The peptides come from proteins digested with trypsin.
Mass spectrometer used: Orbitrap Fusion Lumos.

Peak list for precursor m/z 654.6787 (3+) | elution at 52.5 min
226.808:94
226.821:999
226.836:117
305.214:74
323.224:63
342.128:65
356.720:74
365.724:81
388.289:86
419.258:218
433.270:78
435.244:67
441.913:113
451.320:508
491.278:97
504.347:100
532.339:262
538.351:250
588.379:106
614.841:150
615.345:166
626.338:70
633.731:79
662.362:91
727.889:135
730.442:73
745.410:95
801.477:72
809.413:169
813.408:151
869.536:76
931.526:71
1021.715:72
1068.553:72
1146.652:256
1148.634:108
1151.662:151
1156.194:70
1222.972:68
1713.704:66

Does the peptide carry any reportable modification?
Yes, it is modified: a TMTpro tag on the N-terminus, carbamidomethylation on C9 and a TMTpro tag on K12.

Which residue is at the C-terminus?
Residue: lysine (K).

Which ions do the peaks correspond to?
451.320 y1, 538.351 y2, 813.408 y4, 419.258 b1, 532.339 b2, 730.442 b4, 801.477 b5, 504.347 a2, 305.214 whole tag

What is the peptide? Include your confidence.
[+304.2071]-NLPTAQGYC[+57.0215]DSK[+304.2071]
Reliability: confident
Next best: none

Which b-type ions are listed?
b1, b2, b4 and b5.

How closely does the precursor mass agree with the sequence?
The deviation from the calculated m/z of 654.6797 is -1.6 ppm.

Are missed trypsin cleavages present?
The peptide contains none.

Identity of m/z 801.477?
m/z 801.477 is b5: the first 5 residues (NLPTA), charge 1+.